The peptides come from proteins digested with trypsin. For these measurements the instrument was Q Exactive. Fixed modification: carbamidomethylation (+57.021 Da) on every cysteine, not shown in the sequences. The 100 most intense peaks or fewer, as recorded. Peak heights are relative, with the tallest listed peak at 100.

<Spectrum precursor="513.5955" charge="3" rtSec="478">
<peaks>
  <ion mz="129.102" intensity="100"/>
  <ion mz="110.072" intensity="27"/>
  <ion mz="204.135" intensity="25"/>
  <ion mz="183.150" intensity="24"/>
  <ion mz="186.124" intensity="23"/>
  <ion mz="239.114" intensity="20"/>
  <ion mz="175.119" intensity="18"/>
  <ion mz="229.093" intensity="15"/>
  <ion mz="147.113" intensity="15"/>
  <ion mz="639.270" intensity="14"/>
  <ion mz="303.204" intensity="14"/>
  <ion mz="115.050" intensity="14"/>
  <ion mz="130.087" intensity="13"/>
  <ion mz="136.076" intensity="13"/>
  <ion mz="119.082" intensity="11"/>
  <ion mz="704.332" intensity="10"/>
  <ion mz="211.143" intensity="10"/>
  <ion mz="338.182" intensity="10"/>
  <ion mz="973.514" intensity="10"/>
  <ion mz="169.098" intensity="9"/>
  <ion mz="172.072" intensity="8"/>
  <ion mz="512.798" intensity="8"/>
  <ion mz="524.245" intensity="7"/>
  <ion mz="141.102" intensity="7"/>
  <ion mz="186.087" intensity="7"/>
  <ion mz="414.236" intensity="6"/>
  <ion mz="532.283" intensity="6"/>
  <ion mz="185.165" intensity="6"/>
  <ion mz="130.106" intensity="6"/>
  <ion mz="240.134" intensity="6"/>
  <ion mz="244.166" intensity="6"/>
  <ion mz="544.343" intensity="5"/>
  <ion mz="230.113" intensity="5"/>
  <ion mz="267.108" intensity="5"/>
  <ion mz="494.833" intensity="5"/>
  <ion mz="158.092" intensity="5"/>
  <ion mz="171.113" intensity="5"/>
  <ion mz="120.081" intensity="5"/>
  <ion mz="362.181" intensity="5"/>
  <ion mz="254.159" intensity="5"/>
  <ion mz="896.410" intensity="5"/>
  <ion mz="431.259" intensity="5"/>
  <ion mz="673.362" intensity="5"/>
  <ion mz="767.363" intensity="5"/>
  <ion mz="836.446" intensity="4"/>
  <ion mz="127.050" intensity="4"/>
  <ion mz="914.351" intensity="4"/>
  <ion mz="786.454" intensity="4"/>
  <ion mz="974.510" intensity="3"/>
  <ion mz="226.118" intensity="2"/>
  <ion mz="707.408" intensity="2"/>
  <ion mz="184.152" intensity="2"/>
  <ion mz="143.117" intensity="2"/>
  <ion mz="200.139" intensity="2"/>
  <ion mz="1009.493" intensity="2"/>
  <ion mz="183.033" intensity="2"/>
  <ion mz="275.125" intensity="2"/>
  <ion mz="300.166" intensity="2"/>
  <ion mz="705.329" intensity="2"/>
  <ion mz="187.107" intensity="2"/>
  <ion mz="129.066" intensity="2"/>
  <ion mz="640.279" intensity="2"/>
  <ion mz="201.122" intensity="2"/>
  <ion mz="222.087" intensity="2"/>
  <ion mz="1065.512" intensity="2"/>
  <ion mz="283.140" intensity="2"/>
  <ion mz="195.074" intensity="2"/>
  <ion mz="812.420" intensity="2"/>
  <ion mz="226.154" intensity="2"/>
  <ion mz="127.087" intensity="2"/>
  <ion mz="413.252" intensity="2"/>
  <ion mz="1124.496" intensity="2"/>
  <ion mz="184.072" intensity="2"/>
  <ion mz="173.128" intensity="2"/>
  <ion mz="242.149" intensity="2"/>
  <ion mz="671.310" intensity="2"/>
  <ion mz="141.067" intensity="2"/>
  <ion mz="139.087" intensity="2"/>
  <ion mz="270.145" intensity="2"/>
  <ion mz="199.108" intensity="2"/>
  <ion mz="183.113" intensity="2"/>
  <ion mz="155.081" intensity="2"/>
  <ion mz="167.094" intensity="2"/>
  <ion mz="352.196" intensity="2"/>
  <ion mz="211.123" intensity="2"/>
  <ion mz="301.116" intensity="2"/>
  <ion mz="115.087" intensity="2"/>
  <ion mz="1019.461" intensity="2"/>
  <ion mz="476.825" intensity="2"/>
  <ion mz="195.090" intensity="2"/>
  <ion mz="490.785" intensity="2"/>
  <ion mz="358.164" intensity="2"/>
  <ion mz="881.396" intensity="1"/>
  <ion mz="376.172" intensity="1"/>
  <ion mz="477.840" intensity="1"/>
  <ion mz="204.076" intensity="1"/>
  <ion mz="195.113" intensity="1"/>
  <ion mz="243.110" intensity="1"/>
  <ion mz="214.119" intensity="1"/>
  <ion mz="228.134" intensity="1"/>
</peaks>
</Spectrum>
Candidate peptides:
- GGNVTHHEYIQVGK (very high)
PTMs: none | Molecular formula: C67H103N21O21 | Theoretical neutral mass: 1537.7637 Da | Bond coverage: 10 of 13 | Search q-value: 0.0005 | Measured neutral mass: 1537.765 Da | Stretches of unproven order: V4-H6
Interpreted peaks:
147.113 y1
204.135 y2
303.204 y3
431.259 y4
544.343 y5
707.408 y6
836.446 y7
973.514 y8
115.050 b2
229.093 b3
129.102 y1-H2O
130.087 y1-NH3
186.124 y2-H2O
187.107 y2-NH3
413.252 y4-H2O
414.236 y4-NH3
275.125 b6-NH3²⁺
338.182 internal VTH
358.164 internal THH-H2O
376.172 internal THH
110.072 imm(H)
136.076 imm(Y)
130.106 y1-H2O M+1
974.510 y8 M+1